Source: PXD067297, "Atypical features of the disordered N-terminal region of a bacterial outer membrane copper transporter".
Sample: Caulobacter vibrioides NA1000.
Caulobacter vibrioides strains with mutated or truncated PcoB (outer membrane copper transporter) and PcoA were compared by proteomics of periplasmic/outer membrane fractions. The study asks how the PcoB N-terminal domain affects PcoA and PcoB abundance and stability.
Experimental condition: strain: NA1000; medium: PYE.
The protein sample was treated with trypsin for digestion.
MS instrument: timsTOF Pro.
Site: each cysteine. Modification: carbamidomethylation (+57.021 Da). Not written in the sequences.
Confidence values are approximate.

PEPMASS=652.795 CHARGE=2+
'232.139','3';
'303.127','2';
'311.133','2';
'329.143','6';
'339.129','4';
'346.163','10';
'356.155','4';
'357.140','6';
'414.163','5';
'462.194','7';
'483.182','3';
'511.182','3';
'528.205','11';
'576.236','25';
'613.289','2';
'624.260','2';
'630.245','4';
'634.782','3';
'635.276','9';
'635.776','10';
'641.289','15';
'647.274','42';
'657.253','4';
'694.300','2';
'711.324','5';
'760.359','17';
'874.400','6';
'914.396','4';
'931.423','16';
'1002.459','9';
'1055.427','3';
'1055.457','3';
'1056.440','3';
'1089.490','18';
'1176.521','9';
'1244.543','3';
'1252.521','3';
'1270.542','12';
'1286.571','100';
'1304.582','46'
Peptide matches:
1. QSSAGNLANDN(+0.98)GR (95%)
Formula: C49H81N19O23; Theoretical neutral mass: 1303.5753 Da; Matched intensity: 56%; Bond coverage: 10 of 12; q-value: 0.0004; Source protein: TonB dependent receptor (CCNA_03615, A0A0H3CDK2); Residues: 275-287; Neutral mass: 1303.575 Da; Order not fixed by the main ion series: D10-N11, G12-R13
What each peak is:
y2 232.14
b3 303.13
b4-H2O 356.16
b4-NH3 357.14
b5-NH3 414.16
y4 462.19
b6-NH3 528.21
y5 576.24
y6-NH3 630.25
b7-NH3 641.29
y6 647.27
y7 760.36
y8 874.40
y9-NH3 914.40
y9 931.42
y10 1002.46
y11 1089.49
y12 1176.52
prec 1304.58